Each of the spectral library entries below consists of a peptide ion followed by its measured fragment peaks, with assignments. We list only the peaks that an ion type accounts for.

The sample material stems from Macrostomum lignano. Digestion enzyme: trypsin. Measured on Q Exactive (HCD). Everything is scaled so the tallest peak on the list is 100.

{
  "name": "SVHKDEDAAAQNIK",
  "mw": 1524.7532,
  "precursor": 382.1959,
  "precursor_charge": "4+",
  "mass_to_charge": [101.07,102.06,110.07,115.09,129.10,130.09,143.08,147.11,159.08,159.11,187.07,187.11,200.10,200.14,228.13,243.11,260.20,266.16,306.16,314.15,324.17,357.21,374.24,397.18,406.18,432.70,441.70,477.22,484.29,485.27,502.30,556.31,573.34,696.33,811.36,882.40,953.43],
  "intensity": [30,12,56,22,77,54,17,85,25,100,14,24,12,41,9,9,27,9,17,10,25,20,48,17,23,18,53,27,11,87,24,18,24,18,11,18,10],
  "ann": ["imm. Q","imm. E","imm. H","int AA-CO","y1-H2O","y1-NH3","int AA","y1","int DA-CO","a2","int DA","b2","int AQ","int NI-CO","int NI","int QN","y2","int HK","b3-H2O","int AQN","b3","y3-NH3","y3","b7-H2O(2+)","b7(2+)","b8-H2O(2+)","b8(2+)","b9(2+)","y4-H2O","y4-NH3","y4","y5-NH3","y5","b6","b7","b8","b9"]
}
Certainty: almost certain, 99%

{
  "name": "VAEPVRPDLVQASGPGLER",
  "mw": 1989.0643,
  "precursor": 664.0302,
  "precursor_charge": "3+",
  "mass_to_charge": [101.07,102.06,143.12,155.08,171.11,172.11,175.12,200.10,201.09,213.09,228.13,286.16,300.16,314.67,353.23,448.73,474.27,565.31,571.32,628.34,678.40,715.37,786.41,837.45,845.97,864.46,897.44,901.48,910.49,914.47,946.01,977.54,1048.62,1076.61],
  "intensity": [35,16,72,9,100,7,44,8,17,7,12,24,18,7,8,15,14,14,35,43,13,66,68,10,96,27,15,13,27,37,22,43,12,29],
  "ann": ["imm. Q","imm. E","a2","int GP","b2","int QA-CO","y1","int QA","int AE","int PD","int VQ","y5(2+)","b3","y6(2+)","int PVR","y9-H2O(2+)","y4","int PVRPD","y5","y6","int PVRPDL","y7","y8","y16-NH3(2+)","y16(2+)","b8","y9-NH3","y17-H2O(2+)","y17(2+)","y9","y18(2+)","b9","a10","b10"]
}
Certainty: almost certain, 99%